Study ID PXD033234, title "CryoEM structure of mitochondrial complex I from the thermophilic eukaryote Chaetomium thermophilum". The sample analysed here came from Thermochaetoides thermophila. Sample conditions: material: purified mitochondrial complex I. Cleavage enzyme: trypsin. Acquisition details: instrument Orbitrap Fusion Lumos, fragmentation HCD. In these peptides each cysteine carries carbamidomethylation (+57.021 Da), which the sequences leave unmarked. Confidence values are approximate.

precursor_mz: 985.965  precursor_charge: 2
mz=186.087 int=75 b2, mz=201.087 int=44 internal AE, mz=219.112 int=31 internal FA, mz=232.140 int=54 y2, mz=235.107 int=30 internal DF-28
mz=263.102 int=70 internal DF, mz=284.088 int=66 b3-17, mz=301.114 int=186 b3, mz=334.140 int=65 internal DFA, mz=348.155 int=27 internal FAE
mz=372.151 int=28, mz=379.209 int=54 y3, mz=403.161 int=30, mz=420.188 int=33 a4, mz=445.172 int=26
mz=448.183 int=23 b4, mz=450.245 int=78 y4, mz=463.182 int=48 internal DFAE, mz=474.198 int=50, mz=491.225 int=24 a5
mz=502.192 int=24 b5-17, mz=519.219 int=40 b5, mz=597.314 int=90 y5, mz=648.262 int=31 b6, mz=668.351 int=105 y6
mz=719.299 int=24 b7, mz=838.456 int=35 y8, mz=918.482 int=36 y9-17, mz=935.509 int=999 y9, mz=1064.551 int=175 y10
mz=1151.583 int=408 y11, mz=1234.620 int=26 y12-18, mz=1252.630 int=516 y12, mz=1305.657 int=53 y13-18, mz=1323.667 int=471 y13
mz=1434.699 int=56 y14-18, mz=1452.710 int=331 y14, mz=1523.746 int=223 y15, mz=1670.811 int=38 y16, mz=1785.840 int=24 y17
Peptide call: GQDFAEATSEPGLAFAFGR
Probability: 0.99
Mods: none | Formula: C88H127N23O29 | Taxon: Chaetomium thermophilum | Stretches of unproven order: G1-Q2, G12-L13, G18-R19